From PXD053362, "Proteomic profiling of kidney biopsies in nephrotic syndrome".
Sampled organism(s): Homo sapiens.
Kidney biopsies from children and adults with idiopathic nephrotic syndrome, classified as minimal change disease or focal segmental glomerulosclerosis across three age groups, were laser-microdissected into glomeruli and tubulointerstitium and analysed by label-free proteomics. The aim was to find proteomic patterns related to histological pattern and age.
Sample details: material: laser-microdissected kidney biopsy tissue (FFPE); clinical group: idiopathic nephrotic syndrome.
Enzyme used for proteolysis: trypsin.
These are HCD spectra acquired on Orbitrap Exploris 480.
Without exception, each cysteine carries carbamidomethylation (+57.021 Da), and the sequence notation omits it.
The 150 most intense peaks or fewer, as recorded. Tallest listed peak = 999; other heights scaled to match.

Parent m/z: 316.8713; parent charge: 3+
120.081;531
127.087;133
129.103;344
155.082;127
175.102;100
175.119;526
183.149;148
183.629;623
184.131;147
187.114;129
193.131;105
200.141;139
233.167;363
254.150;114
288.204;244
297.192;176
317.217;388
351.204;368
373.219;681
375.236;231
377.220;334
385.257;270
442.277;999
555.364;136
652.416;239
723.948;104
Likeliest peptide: AKPPLGPLR
Probability correct: 99%
Lower-ranked matches: nothing close
Mods: none; Formula: C44H77N13O10; Calculated monoisotopic mass: 947.5916 Da; Error: +0.5 ppm; Matched intensity: 48%; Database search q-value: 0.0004; Residues whose order the peaks leave open: A1-K2
Labelled peaks: 442.277 [y4] | 175.119 [y1] | 377.220 [b4-NH3] | 385.257 [y3] | 288.204 [y2] | 652.416 [y6] | 375.236 [y7++] | 297.192 [b3] | 200.141 [b2] | 555.364 [y5] | 127.087 [int(GP-CO)] | 155.082 [int(GP)] | 193.131 [y3++]